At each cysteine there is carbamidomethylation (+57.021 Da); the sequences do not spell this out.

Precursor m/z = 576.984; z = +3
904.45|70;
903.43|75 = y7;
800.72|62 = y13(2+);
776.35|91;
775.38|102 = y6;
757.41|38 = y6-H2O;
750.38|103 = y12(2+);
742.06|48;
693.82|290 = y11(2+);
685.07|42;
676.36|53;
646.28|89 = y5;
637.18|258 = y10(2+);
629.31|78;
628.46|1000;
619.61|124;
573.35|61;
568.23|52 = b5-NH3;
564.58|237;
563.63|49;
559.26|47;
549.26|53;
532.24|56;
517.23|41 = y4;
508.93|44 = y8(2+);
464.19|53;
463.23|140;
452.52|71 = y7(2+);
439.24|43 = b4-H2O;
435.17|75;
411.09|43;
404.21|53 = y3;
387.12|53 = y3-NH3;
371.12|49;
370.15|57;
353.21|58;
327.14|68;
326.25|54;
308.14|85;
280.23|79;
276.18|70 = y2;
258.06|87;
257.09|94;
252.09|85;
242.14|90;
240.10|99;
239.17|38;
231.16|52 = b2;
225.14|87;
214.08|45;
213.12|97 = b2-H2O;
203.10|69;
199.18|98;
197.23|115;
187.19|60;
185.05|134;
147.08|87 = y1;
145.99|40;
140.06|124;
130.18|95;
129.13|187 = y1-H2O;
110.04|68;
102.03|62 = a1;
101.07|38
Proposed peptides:
1. ETLIQQLKEELQEK (firm, 99%)
Modifications: none; Theoretical neutral mass: 1727.9305 Da; Explained intensity: 31%; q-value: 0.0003; Stretches of unproven order: none

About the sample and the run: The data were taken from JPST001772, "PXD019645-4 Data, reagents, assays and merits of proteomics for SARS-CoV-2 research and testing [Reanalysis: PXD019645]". Digestion: trypsin. Measurements were performed with Orbitrap Fusion Lumos as the instrument. Low-resolution MS/MS; allow 0.5 m/z on fragment masses.